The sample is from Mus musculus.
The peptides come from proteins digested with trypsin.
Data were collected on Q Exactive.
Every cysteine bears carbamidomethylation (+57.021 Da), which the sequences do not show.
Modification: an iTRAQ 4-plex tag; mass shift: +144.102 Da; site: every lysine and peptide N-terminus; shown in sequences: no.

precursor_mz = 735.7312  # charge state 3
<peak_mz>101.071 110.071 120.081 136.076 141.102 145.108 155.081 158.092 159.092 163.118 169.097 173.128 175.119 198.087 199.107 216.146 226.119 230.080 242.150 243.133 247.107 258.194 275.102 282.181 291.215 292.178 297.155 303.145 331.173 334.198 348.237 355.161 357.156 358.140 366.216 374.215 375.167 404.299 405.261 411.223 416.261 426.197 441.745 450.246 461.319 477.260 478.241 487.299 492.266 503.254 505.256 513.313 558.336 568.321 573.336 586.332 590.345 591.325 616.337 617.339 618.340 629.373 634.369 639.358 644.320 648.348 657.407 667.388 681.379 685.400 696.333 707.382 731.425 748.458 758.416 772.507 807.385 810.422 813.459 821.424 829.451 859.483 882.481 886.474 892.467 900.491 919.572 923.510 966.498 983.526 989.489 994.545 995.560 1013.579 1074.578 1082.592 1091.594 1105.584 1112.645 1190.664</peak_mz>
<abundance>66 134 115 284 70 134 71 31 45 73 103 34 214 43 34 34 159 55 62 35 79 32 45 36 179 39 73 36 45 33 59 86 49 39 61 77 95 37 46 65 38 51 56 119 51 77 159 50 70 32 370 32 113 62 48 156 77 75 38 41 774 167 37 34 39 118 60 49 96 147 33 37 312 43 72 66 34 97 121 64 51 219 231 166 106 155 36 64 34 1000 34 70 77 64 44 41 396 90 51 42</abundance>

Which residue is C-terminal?
Arginine, R.

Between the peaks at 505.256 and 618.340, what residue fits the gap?
Observed difference: 113.084. Matching residue: leucine or isoleucine (L/I). Residue mass: 113.084.

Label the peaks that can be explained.
m/z 175.119: y1 +R
m/z 416.261: y3 +QL
m/z 487.299: y4 +A
m/z 558.336: y5 +A
m/z 629.373: y6 +A
m/z 758.416: y7 +E
m/z 829.451: y8 +A
m/z 886.474: y9 +G
m/z 983.526: y10 +P
m/z 492.266: y10^2
m/z 1082.592: y11 +V
m/z 216.146: b1 +A
m/z 374.215: b3 +TG
m/z 505.256: b4 +M
m/z 618.340: b5 +L
m/z 731.425: b6 +L
m/z 859.483: b7 +Q
m/z 158.092: y1-NH3
m/z 966.498: y10-NH3
m/z 1105.584: b9-H2O
m/z 477.260: a4
m/z 590.345: a5
m/z 155.081: int(PG)
m/z 226.119: int(PGA)
m/z 242.150: int(LQ)
m/z 355.161: int(PGAE)
m/z 426.197: int(PGAEA)
m/z 101.071: Q immonium
m/z 136.076: Y immonium
m/z 145.108: cleaved tag

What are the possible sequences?
- ATGMLLQYTVPGAEAAAQLR - 99%